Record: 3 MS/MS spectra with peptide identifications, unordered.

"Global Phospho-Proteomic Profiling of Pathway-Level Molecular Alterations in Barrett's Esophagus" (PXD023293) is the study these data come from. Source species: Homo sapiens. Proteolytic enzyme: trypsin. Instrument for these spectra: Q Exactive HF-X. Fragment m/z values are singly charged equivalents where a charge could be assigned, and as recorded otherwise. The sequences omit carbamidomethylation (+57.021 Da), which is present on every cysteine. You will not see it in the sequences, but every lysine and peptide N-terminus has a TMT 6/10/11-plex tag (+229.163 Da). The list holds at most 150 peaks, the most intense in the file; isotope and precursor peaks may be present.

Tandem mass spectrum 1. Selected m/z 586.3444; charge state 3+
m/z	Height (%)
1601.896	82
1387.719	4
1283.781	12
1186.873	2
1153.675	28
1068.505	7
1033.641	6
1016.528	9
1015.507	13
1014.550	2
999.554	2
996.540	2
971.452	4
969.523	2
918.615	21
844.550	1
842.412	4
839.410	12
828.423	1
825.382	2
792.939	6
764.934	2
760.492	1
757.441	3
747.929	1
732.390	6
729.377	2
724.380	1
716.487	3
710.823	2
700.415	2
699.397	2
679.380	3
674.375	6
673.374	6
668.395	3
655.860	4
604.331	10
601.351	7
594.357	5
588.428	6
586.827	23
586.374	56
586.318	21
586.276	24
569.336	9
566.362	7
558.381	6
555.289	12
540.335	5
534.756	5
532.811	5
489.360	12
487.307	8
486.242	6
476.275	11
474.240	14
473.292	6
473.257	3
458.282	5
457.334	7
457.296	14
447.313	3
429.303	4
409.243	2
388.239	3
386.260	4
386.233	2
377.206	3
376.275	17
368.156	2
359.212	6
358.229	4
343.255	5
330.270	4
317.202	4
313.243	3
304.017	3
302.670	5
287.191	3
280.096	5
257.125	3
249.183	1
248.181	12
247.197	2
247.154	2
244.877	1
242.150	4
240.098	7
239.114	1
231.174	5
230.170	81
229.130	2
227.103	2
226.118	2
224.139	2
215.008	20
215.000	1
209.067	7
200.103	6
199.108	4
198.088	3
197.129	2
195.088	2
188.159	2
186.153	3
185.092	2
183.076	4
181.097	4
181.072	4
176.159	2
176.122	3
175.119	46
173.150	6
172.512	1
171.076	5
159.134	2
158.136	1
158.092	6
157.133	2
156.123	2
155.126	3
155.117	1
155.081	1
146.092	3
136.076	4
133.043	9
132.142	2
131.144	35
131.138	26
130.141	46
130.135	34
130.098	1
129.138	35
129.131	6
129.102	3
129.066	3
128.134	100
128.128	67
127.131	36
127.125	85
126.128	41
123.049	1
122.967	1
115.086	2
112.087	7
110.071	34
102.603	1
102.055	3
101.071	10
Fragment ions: 376.28 is y1 +K, 447.31 is y2 +A, 918.62 is y4 +KN, 1033.64 is y5 +D, 1283.78 is y7 +IH, 359.21 is b1 +E, 474.24 is b2 +D, 724.38 is b4 +IH, 839.41 is b5 +D, 655.86 is b7++ +KN, 429.30 is y2-H2O, 1153.68 is y6-NH3, 102.06 is immonium E, 110.07 is immonium H, 230.17 is intact tag, 126.13 is reporter, 127.13 is reporter, 127.13 is reporter, 128.13 is reporter, 128.13 is reporter, 129.13 is reporter, 129.14 is reporter, 130.14 is reporter, 130.14 is reporter, 131.14 is reporter, 131.14 is reporter, 132.14 is reporter iso1, 231.17 is intact tag iso1
Ranking:
1. EDIHDKNAK 0.98
PTMs: only the fixed ones; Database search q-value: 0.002; Organism: Homo sapiens

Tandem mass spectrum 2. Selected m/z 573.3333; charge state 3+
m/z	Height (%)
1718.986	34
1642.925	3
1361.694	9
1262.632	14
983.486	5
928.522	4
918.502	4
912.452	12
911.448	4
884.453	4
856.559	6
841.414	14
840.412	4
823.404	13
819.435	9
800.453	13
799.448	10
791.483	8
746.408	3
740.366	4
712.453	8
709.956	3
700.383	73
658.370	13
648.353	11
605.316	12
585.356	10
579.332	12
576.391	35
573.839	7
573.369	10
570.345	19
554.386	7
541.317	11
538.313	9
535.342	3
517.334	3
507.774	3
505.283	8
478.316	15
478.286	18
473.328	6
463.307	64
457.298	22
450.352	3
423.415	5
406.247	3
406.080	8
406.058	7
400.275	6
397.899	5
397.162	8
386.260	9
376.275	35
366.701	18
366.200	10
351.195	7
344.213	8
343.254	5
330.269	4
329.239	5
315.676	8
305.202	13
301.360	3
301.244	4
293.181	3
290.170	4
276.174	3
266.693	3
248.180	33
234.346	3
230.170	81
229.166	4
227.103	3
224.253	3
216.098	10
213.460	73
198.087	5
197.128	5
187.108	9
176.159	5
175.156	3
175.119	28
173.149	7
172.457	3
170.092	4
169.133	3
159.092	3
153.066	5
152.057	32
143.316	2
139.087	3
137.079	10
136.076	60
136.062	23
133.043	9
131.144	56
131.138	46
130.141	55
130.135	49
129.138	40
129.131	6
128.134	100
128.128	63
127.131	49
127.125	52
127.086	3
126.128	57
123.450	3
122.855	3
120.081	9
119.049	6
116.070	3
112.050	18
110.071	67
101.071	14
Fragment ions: 376.28 is y1 +K, 463.31 is y2 +S, 576.39 is y3 +I, 791.48 is y5 +SQ, 344.21 is b1 +N, 457.30 is b2 +I, 585.36 is b3 +Q, 700.38 is b4 +D, 799.45 is b5 +V, 101.07 is immonium Q, 230.17 is intact tag, 126.13 is reporter, 127.13 is reporter, 127.13 is reporter, 128.13 is reporter, 128.13 is reporter, 129.13 is reporter, 129.14 is reporter, 130.14 is reporter, 130.14 is reporter, 131.14 is reporter, 131.14 is reporter
Ranking:
1. NIQDVQSQISK 0.99
PTMs: only the fixed ones; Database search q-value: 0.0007; Organism: Homo sapiens

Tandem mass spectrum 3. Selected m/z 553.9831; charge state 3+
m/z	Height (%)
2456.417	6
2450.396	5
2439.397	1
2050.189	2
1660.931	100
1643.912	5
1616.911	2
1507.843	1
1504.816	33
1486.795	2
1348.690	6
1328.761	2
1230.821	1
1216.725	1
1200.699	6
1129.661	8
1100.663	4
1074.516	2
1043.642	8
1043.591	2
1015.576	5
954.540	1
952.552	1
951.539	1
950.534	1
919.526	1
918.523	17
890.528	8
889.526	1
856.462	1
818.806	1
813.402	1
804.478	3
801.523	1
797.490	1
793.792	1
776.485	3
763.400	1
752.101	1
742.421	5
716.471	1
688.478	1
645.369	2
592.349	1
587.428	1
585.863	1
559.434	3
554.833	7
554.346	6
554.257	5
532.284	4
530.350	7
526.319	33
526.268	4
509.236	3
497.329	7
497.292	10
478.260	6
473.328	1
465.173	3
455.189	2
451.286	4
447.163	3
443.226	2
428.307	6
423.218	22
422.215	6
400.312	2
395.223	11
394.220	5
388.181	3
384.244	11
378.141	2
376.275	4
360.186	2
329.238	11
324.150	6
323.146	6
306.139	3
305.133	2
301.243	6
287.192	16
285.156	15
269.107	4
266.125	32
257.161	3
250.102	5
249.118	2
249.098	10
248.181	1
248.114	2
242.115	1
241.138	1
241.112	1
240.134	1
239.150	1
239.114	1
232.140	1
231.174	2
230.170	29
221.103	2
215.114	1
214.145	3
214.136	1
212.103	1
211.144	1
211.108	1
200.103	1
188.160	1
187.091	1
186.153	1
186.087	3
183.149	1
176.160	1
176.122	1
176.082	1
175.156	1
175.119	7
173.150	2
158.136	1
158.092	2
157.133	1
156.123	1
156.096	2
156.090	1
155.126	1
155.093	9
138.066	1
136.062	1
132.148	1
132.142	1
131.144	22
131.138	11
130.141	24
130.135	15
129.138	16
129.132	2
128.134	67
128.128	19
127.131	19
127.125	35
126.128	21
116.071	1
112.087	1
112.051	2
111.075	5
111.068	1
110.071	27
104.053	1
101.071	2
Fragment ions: 175.12 is y1 +R, 232.14 is y2 +G, 532.28 is y5 +AQT, 645.37 is y6 +L, 742.42 is y7 +P, 856.46 is y8 +N, 587.43 is b1 +K, 804.48 is b3 +GC, 918.52 is b4 +N, 1015.58 is b5 +P, 158.09 is y1-NH3, 215.11 is y2-NH3, 559.43 is a1, 776.49 is a3, 890.53 is a4, 101.07 is immonium Q, 112.09 is immonium R-NH3, 230.17 is intact tag, 126.13 is reporter, 127.13 is reporter, 127.13 is reporter, 128.13 is reporter, 128.13 is reporter, 129.13 is reporter, 129.14 is reporter, 130.14 is reporter, 130.14 is reporter, 131.14 is reporter, 131.14 is reporter, 132.14 is reporter iso1, 132.15 is reporter iso1, 176.12 is y1 iso1, 231.17 is intact tag iso1, 919.53 is b4 iso1
Ranking:
1. KGCNPLAQTGR 0.90
PTMs: only the fixed ones; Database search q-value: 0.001; Organism: Homo sapiens